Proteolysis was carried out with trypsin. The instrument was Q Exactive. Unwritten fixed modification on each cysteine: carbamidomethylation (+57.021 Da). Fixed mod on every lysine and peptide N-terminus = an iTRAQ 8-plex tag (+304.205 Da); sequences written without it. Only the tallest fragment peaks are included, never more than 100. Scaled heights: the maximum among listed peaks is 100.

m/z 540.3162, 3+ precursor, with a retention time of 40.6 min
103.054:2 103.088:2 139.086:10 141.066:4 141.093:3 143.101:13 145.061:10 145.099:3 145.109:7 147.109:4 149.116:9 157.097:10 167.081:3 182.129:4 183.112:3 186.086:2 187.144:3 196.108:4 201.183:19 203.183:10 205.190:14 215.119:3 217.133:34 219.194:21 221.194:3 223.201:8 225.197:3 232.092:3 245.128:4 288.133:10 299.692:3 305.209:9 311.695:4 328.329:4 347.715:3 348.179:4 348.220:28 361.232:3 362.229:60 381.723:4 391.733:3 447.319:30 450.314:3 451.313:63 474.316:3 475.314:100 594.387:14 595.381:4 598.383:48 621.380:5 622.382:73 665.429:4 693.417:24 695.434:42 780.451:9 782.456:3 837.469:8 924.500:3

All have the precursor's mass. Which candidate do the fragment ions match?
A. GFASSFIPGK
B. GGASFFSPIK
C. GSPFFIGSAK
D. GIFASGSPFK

It is D, GIFASGSPFK.

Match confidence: secure
Peaks accounted for: 475.314 b2, 622.382 b3, 451.313 y1, 362.229 b1, 598.383 y2, 695.434 y3, 217.133 PF-CO internal, 447.319 a2, 348.220 y3++, 693.417 b4, 594.387 a3, 145.061 SG internal, 780.451 b5, 305.209 whole tag, 837.469 b6, 245.128 PF internal, 391.733 y4++, 924.500 b7, 232.092 SGS internal, 299.692 y2++, 782.456 y4